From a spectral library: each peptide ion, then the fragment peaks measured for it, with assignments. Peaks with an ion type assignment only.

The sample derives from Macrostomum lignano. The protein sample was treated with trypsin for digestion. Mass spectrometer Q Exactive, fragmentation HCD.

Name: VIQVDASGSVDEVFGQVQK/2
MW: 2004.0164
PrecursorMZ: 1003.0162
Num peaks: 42
101.072 626 Imm-Q
120.081 131 Imm-F
129.103 270 y1-H2O
130.086 61 y1-NH3
147.113 140 y1
185.165 581 a2
186.087 62 int GQ
200.140 275 int QV-CO
213.160 469 b2
228.135 224 int QV
242.150 280 int IQ
257.161 67 y2-H2O
258.145 168 y2-NH3
275.171 204 y2
286.140 136 int VDA
326.134 135 int VDE-H2O
333.156 74 int FGQ
341.218 999 b3
343.161 260 int QVD
344.145 64 int VDE
374.240 213 y3
414.199 85 int QVDA
432.225 67 int VFGQ
440.286 65 b4
456.245 55 int IQVD
485.271 63 y4-NH3
502.299 92 y4
555.314 69 b5
559.320 420 y5
626.353 84 b6
706.389 457 y6
805.459 132 y7
887.930 75 y17-H2O^2
934.502 146 y8
1049.526 248 y9
1148.599 118 y10
1235.621 101 y11
1292.653 322 y12
1379.681 308 y13
1450.720 175 y14
1565.747 267 y15
1664.814 140 y16
Estimated confidence: firm

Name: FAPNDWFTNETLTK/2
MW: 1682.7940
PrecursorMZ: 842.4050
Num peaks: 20
120.081 965 Imm-F
129.102 390 y1-H2O
130.086 92 y1-NH3
147.113 229 y1
159.092 225 Imm-W
191.118 295 a2
219.113 74 b2
230.150 77 y2-H2O
248.161 326 y2
327.130 999 int PND
361.244 135 y3
462.292 157 y4
513.210 63 int PNDW
591.334 63 y5
705.381 78 y6
806.427 276 y7
953.493 282 y8
1139.567 107 y9
1254.600 58 y10
1255.597 89 y10 isotope
Estimated confidence: firm

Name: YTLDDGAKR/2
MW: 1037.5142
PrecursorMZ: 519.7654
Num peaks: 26
136.076 999 Imm-Y
175.119 297 y1
187.144 194 int TL-CO
197.128 29 int TL-H2O
215.139 62 int TL
229.118 28 int LD
237.123 538 a2
247.108 192 b2-H2O
265.118 232 b2
273.654 40 y5^2
303.214 25 y2
330.165 30 int TLD
331.166 58 y6^2
360.192 37 b3-H2O
387.709 144 y7^2
431.273 416 y4
438.233 145 y8^2
510.759 32 prec-H2O^2
546.300 369 y5
643.316 66 y6-H2O
644.304 29 y6-NH3
661.327 576 y6
757.384 28 y7-NH3
774.411 669 y7
857.445 33 y8-H2O
875.459 243 y8
Estimated confidence: firm